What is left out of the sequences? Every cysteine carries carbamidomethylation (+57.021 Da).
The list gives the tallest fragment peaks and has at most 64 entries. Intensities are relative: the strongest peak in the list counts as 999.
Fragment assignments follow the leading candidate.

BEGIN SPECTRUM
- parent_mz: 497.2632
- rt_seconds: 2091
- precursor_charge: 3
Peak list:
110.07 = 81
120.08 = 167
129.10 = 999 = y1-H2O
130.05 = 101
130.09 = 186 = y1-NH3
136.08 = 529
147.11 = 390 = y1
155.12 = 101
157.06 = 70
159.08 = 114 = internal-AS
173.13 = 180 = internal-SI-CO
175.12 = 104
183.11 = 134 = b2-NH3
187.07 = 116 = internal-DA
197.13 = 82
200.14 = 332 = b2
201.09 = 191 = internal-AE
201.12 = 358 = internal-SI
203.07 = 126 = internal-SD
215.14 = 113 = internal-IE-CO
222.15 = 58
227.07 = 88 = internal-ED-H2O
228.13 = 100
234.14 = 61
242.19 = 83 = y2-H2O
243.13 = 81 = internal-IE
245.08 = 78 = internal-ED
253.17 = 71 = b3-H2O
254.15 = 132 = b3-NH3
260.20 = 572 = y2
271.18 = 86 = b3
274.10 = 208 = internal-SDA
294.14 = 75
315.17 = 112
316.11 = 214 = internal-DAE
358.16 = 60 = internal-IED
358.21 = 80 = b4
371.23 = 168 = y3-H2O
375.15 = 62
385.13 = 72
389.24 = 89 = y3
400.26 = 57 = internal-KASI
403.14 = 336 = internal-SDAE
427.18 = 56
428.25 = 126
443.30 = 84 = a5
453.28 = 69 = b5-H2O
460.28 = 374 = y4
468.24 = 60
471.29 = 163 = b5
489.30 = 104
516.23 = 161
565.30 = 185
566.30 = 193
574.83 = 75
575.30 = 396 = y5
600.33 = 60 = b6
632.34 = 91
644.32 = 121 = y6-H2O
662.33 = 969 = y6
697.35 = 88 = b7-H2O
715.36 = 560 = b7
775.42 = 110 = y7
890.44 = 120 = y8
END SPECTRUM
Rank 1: AKASIEDLSDAELK (almost certain, 99%)
Error: +0.4 ppm
Explained intensity: 76%
Cleavages seen: 12 of 13
Source protein: Phosphoglycerate kinase (PGK1, Q9M7P7)
Location: 42-55
Taxon: Phaeodactylum tricornutum
Observed mass: 1488.768 Da

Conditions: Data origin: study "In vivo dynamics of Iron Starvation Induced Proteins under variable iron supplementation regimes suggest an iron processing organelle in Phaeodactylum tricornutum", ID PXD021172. Sample species: Phaeodactylum tricornutum. Sample details: material: cells. Enzyme used for proteolysis: trypsin. For these measurements the instrument was Q Exactive Plus.